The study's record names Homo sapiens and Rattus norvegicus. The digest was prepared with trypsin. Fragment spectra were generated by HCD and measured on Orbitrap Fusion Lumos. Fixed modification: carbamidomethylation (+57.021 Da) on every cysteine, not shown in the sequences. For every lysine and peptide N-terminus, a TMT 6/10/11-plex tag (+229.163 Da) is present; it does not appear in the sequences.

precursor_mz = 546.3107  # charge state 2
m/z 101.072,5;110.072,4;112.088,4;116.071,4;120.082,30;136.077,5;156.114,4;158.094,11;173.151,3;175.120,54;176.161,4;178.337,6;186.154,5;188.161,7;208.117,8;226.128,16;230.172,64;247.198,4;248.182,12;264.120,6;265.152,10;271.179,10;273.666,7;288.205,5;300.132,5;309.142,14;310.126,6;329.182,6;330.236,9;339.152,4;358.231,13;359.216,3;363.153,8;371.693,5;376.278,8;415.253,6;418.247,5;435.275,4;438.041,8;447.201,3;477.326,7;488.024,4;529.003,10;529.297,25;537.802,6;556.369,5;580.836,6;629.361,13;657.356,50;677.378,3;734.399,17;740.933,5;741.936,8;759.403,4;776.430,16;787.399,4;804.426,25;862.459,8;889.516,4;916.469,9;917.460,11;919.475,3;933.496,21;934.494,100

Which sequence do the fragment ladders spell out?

At charge 2+, a precursor m/z of 546.3107 gives a neutral mass of 1090.607 Da.

The y-ion series, read from the C-terminus, with a start of 19.018 (water plus a proton):
y1 175.120: +156.102 = R
y2 288.205: +113.085 = L/I
y3 435.275: +147.070 = F
y5 677.378: +242.103 = a gap consistent with N + Q
y6 734.399: +57.021 = G
Difference between MH+ and the last y ion: 357.22 = Q with the terminal +229.16

In the b series, reading runs from the N-terminus and begins at a proton (1.007):
b1 358.231: +357.224 = Q with the terminal +229.16
b2 415.253: +57.022 = G
b3 529.297: +114.044 = N
b4 657.356: +128.059 = Q
b5 804.426: +147.070 = F
The last b ion falls 269.18 short of MH+ minus water, which corresponds to a gap consistent with L/I + R

Match = QGNQFLR, mass (calc.) = 1090.609 Da. The masses do not tell L from I, so that choice is not read from the ladders.

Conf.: 99%
Labelled peaks:
101.07: imm. Q
112.09: imm. R-NH3
120.08: imm. F
158.09: y1-NH3
175.12: y1
230.17: tag ion
271.18: y2-NH3
288.21: y2
300.13: GNQ internal
330.24: a1
358.23: b1
415.25: b2
418.25: y3-NH3
435.28: y3
447.20: GNQF internal
529.30: b3
537.80: prec-NH3++
629.36: a4
657.36: b4
677.38: y5
734.40: y6
776.43: a5
787.40: b5-NH3
804.43: b5